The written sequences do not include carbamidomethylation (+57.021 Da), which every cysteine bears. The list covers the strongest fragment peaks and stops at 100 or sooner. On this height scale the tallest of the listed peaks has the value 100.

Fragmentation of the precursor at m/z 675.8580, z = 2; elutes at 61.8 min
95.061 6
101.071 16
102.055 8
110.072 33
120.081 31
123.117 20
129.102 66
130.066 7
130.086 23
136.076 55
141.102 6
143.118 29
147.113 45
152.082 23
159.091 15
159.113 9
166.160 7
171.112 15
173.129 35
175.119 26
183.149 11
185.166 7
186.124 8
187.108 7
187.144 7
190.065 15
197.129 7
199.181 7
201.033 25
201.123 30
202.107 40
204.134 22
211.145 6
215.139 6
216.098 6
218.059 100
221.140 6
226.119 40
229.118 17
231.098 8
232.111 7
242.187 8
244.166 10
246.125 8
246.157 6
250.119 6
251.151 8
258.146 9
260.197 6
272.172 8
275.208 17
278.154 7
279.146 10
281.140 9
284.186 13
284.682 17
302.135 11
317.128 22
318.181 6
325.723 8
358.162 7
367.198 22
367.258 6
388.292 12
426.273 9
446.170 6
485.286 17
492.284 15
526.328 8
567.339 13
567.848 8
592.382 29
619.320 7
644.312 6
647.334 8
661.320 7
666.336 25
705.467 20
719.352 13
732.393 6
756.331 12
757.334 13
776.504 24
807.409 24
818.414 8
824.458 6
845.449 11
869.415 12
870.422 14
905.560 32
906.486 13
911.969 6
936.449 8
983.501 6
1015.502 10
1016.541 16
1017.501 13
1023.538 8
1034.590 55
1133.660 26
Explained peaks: 147.113 y1 +K, 275.208 y2 +K, 388.292 y3 +L, 592.382 y5 +GF, 705.467 y6 +L, 776.504 y7 +A, 1034.590 y9 +EE, 1133.660 y10 +V, 218.059 b2 +GC, 317.128 b3 +V, 446.170 b4 +E, 129.102 y1-H2O, 130.086 y1-NH3, 190.065 a2, 318.181 internal LGF, 358.162 internal VEE, 102.055 Imm-E, 120.081 Imm-F
Sequences that fit:
- GCVEEALGFLKK, probability 0.99
Modifications: only the fixed ones
Theoretical neutral mass: 1349.7013 Da
Backbone bonds with an ion: 9 of 11
Source protein: Interferon induced protein with tetratricopeptide repeats 1B like 2 (Ifit1bl2, Q3U687)
Protein positions: 263-274
Protein's organism: Mus musculus
Precursor neutral mass: 1349.701 Da
Residues whose order the peaks leave open: G1-C2, G8-F9

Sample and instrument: Species of origin: Mus musculus. Sample conditions: strain: C57BL/6; material: jejunum enterocytes. enzyme=trypsin. Fragmentation used: HCD.